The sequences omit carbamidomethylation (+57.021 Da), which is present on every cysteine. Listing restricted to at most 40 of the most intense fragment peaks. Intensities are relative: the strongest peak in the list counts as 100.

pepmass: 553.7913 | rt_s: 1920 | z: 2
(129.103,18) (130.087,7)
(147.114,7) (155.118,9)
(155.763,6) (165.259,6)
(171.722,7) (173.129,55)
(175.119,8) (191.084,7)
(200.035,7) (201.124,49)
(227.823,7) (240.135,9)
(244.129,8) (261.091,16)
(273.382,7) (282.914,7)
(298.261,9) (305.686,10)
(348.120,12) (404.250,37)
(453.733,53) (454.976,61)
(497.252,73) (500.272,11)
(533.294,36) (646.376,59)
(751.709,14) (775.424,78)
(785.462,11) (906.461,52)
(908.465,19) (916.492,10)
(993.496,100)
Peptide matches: {"LSMEIEKEK": "high, 99%"}
Molecular formula: C47H83N11O17S | Theoretical neutral mass: 1105.5689 Da | Intensity explained: 75% | Bond coverage: 7 of 8 | Protein: Merlin (NF2, P35240) | Position in protein: 517-525 | Species: Homo sapiens | Neutral mass: 1105.568 Da | Residues whose order the peaks leave open: K7-E8
Peak assignments: {"129.103": "y1-H2O", "130.087": "y1-NH3", "147.114": "y1", "173.129": "a2", "201.124": "b2", "261.091": "internal-ME", "348.120": "internal-SME", "404.250": "y3", "453.733": "y7^2", "497.252": "y8^2", "500.272": "internal-EIEK", "533.294": "y4", "646.376": "y5", "775.424": "y6", "906.461": "y7", "993.496": "y8"}

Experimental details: Derived from Homo sapiens. The peptides come from proteins digested with trypsin. Fragmentation mode: HCD.